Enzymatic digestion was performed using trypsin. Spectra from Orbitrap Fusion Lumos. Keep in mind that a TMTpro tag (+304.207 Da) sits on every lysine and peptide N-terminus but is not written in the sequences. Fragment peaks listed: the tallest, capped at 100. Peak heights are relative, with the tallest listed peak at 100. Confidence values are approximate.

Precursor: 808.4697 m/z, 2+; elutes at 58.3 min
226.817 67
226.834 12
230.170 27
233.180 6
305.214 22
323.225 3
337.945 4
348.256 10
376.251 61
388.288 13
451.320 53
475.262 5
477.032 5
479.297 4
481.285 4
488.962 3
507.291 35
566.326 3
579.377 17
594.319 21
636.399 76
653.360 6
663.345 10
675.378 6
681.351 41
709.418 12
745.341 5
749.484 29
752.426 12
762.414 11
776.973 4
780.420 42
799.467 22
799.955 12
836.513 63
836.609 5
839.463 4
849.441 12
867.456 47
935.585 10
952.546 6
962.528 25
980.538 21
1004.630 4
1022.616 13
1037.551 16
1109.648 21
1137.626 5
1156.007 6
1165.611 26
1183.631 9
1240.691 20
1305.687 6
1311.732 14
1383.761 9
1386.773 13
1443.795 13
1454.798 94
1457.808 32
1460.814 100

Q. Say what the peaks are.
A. 305.214 (tag ion); 348.256 (a1); 376.251 (b1); 451.320 (y1); 479.297 (a2); 507.291 (b2); 566.326 (a3); 579.377 (y2); 594.319 (b3); 636.399 (y3); 653.360 (a4); 663.345 (b4-H2O); 681.351 (b4); 749.484 (y4); 752.426 (a5); 762.414 (b5-H2O); 780.420 (b5); 799.467 (parent-H2O²⁺); 799.955 (parent-NH3²⁺); 836.513 (y5); 839.463 (a6); 849.441 (b6-H2O); 867.456 (b6); 935.585 (y6); 952.546 (a7); 962.528 (b7-H2O); 980.538 (b7); 1022.616 (y7); 1037.551 (b8); 1109.648 (y8); 1137.626 (a9); 1165.611 (b9); 1240.691 (y9)

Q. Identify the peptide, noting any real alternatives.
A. AMSSVSLGQK (prob. 99%)